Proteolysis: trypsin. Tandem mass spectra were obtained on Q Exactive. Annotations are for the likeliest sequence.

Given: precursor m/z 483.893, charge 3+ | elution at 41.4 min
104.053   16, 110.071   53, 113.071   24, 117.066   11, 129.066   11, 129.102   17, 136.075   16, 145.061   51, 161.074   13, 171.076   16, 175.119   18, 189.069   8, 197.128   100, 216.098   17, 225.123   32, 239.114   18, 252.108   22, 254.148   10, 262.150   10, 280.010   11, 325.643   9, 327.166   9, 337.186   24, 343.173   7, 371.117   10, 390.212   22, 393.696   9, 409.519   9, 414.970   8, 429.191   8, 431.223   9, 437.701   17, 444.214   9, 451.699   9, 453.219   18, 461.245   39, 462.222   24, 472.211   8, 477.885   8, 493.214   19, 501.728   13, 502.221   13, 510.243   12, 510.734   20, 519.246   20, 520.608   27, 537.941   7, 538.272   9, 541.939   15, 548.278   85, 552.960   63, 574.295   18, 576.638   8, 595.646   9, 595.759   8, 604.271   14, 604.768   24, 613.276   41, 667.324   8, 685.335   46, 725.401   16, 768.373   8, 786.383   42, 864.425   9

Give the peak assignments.
104.053: M immonium, 110.071: H immonium, 161.074: int. GM-CO, 175.119: y1, 189.069: int. GM, 197.128: a2, 216.098: int. QS, 225.123: b2, 239.114: int. HT, 252.108: int. NH, 254.148: a3, 262.150: y2, 343.173: y6(2+), 390.212: y3, 393.696: y7(2+), 451.699: b8(2+), 453.219: y8-H2O(2+), 461.245: y4, 462.222: y8(2+), 477.885: p-H2O(3+), 510.243: y9-H2O(2+), 510.734: y9-NH3(2+), 519.246: y9(2+), 548.278: y5, 604.271: y11-H2O(2+), 604.768: y11-NH3(2+), 613.276: y11(2+), 667.324: y6-H2O, 685.335: y6, 768.373: y7-H2O, 786.383: y7

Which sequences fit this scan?
[Gln->pyro-Glu]-QLGMNHTHSAQSR (very strong)

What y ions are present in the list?
y1, y2, y3, y4, y5, y6, y7, y8, y9 and y11.